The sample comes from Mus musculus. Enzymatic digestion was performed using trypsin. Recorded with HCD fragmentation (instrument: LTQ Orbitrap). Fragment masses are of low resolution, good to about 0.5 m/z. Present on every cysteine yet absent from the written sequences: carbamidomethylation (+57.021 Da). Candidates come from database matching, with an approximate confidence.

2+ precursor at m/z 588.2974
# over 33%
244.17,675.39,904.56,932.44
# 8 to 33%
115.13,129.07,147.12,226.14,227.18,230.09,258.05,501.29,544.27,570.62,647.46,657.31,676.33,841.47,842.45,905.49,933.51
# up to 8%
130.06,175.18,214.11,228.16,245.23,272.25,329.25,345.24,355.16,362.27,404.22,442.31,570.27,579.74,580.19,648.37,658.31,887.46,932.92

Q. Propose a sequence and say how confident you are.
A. RSLSGSSPCPK
Estimated probability: 0.99
Also possible: nothing close

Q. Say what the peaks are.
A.
  244.17 y2 or b2
  675.39 y6 or b7
  932.44 y9
  129.07 y1-H2O or a1
  226.14 b2-H2O or y2-H2O
  147.12 y1
  501.29 y4 or b5
  657.31 b7-H2O or y6-H2O
  404.22 y3
  329.25 a3

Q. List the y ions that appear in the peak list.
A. y1, y3 and y9.

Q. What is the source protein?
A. Serine/arginine repetitive matrix protein 2 (Srrm2, Q8BTI8), residues 772 to 782.

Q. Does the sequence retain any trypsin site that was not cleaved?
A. 1: after R1.